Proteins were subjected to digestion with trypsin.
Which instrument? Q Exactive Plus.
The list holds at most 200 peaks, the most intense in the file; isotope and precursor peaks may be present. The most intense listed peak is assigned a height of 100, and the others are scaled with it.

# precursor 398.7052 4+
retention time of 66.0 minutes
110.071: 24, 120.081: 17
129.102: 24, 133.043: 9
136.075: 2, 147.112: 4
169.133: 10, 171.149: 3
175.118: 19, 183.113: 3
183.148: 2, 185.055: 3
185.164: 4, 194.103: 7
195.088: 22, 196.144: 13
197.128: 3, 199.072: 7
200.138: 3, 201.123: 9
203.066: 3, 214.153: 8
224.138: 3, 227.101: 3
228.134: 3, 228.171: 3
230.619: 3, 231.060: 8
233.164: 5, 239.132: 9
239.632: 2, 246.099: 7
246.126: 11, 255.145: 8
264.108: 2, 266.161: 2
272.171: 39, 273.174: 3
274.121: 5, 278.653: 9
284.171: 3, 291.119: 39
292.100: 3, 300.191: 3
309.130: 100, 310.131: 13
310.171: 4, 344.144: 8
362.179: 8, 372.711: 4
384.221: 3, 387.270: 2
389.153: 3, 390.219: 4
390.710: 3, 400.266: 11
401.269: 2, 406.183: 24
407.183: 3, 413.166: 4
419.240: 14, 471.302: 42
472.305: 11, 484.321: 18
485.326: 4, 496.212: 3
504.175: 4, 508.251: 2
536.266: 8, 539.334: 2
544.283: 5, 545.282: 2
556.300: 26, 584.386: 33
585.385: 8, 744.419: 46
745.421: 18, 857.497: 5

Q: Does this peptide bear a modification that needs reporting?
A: Yes, report carbamidomethylation on C9.

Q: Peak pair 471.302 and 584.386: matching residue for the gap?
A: The step is 113.084; leucine or isoleucine (L/I) has residue mass 113.084 and matches it.

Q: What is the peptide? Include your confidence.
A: HGNPVDDIC(+57.02)IAKPR
Confidence in the match: confident

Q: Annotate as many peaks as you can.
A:
ion	m/z
immonium H	110.071
immonium C(cam)	133.043
int PV-CO	169.133
y1	175.118
b2	195.088
int PV	197.128
int AK	200.138
int DD-CO	203.066
int DD	231.060
int IC(+57.02)-CO	246.126
y2-NH3	255.145
y2	272.171
y2 M+1	273.174
int IC(+57.02)	274.121
b3-H2O	291.119
b3-NH3	292.100
b3	309.130
b3 M+1	310.131
int DDI	344.144
y6^2	372.711
b4-NH3	389.153
b4	406.183
b4 M+1	407.183
y4	471.302
y4 M+1	472.305
int DDIC(+57.02)	504.175
y9^2	544.283
y5	584.386
y5 M+1	585.385
y6	744.419
y6 M+1	745.421
y7	857.497

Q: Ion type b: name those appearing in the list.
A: b2, b3 and b4.

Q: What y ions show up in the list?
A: y1, y2, y4, y5, y6, y7 and y9.

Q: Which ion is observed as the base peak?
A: The peak at m/z 309.130 is assigned to b3, which represents the first 3 residues (HGN), charge 1+.

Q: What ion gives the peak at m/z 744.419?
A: You are looking at y6 at m/z 744.419, which corresponds to the last 6 residues (CIAKPR), charge 1+.